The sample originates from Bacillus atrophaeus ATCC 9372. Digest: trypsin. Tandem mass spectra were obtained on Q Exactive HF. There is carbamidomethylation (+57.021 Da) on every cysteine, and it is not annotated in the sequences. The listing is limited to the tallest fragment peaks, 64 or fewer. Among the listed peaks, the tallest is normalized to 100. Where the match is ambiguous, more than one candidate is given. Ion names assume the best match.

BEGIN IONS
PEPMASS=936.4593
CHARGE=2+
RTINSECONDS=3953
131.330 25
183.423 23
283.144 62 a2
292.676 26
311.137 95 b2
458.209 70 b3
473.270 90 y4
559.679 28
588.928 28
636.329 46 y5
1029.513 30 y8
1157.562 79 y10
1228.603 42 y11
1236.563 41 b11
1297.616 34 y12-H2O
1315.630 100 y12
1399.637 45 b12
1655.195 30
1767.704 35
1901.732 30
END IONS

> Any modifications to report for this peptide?
Modifications to report: none.

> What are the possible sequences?
1. FYFVSAGAHQQYPTQK (prob. 99%)

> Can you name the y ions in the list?
y4, y5, y8, y10, y11 and y12.

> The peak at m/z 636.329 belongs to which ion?
m/z 636.329 corresponds to y5, i.e. the last 5 residues (YPTQK), charge 1+.

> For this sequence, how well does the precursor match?
The calculated value is m/z 936.4574, and the resulting error is +2.0 ppm.